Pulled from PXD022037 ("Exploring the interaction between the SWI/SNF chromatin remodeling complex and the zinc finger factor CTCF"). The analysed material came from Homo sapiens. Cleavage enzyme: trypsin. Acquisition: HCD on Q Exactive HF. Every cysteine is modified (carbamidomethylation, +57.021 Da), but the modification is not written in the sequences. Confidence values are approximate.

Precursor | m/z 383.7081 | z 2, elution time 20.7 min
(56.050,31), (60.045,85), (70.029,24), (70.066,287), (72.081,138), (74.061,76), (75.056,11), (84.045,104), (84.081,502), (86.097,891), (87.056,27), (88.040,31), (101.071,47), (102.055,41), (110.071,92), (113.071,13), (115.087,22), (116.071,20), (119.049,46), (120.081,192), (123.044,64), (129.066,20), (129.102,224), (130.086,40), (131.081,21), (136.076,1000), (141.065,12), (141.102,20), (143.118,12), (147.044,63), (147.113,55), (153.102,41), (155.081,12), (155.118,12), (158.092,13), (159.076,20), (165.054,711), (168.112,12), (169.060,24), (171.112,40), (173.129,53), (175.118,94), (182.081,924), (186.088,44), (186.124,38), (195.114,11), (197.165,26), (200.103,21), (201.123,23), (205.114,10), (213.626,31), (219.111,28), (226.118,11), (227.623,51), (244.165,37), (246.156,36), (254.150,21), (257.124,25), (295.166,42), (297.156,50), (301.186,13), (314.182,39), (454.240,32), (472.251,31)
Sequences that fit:
- KGQASLY | 85%
Modifications: none
Precursor mass error: -0.6 ppm
Matched intensity: 60%
Bonds covered: 4 of 6
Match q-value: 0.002
Source protein: SWI/SNF complex subunit SMARCC1 (SMARCC1, Q92922)
Measured neutral mass: 765.402 Da
Cleavage: one end was not made by the enzyme
Order not shown by the fragments: K1-G2, A4-S5
What each peak is:
  60.045 imm(S)
  84.045 imm(Q-NH3)
  84.081 imm(K-NH3)
  86.097 imm(L/I)
  101.071 imm(Q)
  131.081 int AS-CO
  136.076 imm(Y)
  141.065 int AS-H2O
  158.092 int GQ-CO
  159.076 int AS
  168.112 b2-H2O
  173.129 int SL-CO
  182.081 y1
  186.088 int GQ
  186.124 b2
  200.103 int QA
  201.123 int SL
  227.623 b5-H2O++
  257.124 int GQA
  295.166 y2
  297.156 b3-NH3
  314.182 b3
  454.240 b5-H2O
  472.251 b5